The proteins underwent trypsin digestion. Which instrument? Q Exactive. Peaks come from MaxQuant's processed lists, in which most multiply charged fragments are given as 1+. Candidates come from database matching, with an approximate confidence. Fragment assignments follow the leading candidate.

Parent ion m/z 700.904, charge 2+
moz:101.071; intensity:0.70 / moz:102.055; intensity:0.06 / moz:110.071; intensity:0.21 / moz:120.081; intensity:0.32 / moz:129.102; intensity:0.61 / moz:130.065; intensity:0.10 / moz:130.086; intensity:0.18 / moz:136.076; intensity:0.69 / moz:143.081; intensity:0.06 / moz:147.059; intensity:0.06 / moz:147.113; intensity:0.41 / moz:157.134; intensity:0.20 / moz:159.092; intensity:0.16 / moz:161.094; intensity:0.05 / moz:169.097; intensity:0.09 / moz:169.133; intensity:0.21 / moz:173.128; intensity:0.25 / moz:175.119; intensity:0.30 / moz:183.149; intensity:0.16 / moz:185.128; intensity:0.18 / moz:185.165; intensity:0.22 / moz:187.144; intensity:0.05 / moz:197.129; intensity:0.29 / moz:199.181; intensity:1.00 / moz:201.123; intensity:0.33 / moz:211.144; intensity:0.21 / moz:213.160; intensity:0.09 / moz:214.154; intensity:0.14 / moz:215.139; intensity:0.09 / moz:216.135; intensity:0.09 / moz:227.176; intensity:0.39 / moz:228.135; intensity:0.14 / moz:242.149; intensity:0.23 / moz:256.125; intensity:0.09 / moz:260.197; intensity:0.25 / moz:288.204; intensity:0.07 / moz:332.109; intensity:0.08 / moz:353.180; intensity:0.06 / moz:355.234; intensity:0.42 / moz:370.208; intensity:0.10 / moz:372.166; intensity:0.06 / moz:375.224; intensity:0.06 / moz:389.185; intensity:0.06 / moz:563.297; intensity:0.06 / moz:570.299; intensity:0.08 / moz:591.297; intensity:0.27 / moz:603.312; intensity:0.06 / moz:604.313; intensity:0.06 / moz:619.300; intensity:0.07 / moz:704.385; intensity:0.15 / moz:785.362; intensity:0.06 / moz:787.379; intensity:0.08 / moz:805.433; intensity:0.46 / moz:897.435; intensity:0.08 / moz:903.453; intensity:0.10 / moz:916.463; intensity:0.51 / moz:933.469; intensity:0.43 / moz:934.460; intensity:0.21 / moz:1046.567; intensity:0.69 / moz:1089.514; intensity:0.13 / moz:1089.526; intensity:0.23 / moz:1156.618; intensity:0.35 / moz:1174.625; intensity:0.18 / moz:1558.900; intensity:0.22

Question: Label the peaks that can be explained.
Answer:
147.113 → y1 +K
260.197 → y2 +I
375.224 → y3 +D
591.297 → y5 +TD
704.385 → y6 +L
805.433 → y7 +T
1046.567 → y9 +LQ
1174.625 → y10 +Q
227.176 → b2 +LI
355.234 → b3 +Q
129.102 → y1-18
130.086 → y1-17
916.463 → y8-17
1156.618 → y10-18
199.181 → a2
332.109 → int TDD
370.208 → int QLQ
101.071 → imm. Q

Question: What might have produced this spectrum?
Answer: LIQLQTLTDDIK
Certainty: almost certain
Lower-ranked matches: none found

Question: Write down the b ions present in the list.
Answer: b2 and b3.

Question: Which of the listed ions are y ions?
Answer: y1, y2, y3, y5, y6, y7, y9 and y10.

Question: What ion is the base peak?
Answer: m/z 199.181 is identified as a2, representing the first 2 residues (LI), charge 1+, minus CO.